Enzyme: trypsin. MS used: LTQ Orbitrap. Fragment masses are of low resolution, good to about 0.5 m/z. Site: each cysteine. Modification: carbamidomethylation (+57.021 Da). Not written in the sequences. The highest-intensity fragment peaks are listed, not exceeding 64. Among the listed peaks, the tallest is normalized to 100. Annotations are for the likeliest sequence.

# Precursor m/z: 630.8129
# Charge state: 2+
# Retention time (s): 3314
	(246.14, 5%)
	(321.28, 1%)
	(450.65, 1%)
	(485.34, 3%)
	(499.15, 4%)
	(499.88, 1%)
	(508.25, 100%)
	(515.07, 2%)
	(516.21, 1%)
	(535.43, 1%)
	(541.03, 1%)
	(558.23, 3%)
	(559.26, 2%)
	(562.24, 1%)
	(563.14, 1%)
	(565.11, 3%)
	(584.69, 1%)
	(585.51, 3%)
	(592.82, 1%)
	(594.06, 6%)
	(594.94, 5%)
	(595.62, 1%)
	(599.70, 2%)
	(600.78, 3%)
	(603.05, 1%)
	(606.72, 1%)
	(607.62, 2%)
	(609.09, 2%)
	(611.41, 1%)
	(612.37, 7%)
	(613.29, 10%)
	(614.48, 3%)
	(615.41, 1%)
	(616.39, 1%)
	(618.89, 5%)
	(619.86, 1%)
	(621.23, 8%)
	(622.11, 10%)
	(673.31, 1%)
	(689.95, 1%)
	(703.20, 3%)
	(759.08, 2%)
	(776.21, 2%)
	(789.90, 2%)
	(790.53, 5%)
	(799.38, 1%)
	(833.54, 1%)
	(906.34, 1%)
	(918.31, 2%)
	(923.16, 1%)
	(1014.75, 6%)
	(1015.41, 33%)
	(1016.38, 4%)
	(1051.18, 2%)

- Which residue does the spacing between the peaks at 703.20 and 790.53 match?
  The interval measures 87.33 and matches serine (S), residue mass 87.03.

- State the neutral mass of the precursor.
  It comes to 1259.611 Da, via (m/z − 1.00728) × 2.

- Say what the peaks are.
  - b2, 246.14
- y4, 485.34
- y9(2+), 508.25
- b5, 558.23
- b6-NH3, 612.37
- y6, 703.20
- b7, 776.21
- y7, 790.53
- y9, 1015.41
- y9+i, 1016.38

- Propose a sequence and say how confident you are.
  MNPQSAFFQGK(+6.02) (confidence 99%)